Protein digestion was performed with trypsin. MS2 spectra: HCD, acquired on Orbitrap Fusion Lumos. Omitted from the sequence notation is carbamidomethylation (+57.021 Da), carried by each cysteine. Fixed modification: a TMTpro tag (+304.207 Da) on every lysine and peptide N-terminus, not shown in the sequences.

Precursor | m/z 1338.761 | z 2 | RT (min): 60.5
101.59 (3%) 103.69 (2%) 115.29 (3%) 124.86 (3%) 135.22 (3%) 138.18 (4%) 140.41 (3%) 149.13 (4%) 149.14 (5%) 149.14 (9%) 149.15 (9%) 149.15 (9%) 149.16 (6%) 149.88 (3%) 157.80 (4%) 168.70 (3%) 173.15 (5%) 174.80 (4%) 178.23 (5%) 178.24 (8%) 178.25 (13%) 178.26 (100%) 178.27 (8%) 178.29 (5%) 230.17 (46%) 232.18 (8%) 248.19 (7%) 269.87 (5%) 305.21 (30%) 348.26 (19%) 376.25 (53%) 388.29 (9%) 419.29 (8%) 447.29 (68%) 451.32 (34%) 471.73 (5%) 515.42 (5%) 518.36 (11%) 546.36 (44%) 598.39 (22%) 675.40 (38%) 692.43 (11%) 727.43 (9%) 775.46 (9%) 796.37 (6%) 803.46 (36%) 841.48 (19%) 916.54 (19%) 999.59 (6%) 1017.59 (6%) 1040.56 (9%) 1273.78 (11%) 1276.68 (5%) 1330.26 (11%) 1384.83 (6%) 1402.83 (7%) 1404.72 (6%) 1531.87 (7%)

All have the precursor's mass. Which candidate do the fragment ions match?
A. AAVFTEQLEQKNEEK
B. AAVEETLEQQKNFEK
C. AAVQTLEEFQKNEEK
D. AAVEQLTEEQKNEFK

Option: D; peptide: AAVEQLTEEQKNEFK.

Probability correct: 0.99
Annotated peaks: intact tag (305.21), a1 (348.26), b1 (376.25), a2 (419.29), b2 (447.29), y1 (451.32), a3 (518.36), b3 (546.36), y2 (598.39), b4 (675.40), y3 (727.43), a5 (775.46), b5 (803.46), y4 (841.48), b6 (916.54), b7-H2O (999.59), b7 (1017.59), y5 (1273.78)